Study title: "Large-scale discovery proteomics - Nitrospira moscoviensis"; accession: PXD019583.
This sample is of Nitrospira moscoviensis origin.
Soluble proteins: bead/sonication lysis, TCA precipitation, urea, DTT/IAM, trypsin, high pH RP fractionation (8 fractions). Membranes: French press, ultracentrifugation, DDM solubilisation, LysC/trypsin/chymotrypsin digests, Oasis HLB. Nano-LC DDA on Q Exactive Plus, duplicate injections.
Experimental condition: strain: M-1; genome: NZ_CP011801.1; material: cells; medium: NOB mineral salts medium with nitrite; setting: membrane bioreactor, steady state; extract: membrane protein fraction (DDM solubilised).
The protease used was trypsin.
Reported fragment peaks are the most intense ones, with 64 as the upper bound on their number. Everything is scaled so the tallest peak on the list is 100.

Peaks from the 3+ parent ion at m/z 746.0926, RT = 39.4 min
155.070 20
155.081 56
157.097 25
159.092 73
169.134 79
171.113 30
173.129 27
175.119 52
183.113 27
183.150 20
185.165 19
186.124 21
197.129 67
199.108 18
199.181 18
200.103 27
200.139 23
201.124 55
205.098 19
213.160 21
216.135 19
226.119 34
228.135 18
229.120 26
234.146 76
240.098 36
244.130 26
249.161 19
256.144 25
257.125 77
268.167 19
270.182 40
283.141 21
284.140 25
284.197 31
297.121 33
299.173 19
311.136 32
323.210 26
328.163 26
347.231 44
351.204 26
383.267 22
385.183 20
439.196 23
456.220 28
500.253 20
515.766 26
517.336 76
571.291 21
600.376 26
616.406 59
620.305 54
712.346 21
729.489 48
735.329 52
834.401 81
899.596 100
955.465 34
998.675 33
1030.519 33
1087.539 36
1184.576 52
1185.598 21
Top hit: GAQQAAGKDAGPWVGLLVGLLSK (very high)
Chemical formula: C101H166N28O29
Calculated mass: 2235.2376 Da
Mass error: +8.2 ppm
Protein's organism: Nitrospira moscoviensis
Observed mass: 2235.256 Da
Order not shown by the fragments: G1-Q3, A6-G11, P12-W13, G15-L16, G19-L20, S22-K23
Ions assigned:
y9+	899.596
b3+	257.125
y2+	234.146
y5+	517.336
imm(W)	159.092
y6+	616.406
y7+	729.489
y3+	347.231
internal-VGL	270.182
b3-NH3+	240.098
internal-AGP	226.119
b11+	955.465
y10+	998.675
internal-GLL	284.197
b5+	456.220
internal-AAG	200.103
internal-AQQ	328.163
b5-NH3+	439.196
internal-VGLL	383.267
b4+	385.183
y2-H2O+	216.135
Looks chimeric with: VGSMLTAFFTPGPVVDWDTAK, 3+, precursor 747.05. Ions: b2+ 157.097, b3+ 244.130, y5+ 620.305, y6+ 735.329, y7+ 834.401, y9+ 1030.519, y10+ 1087.539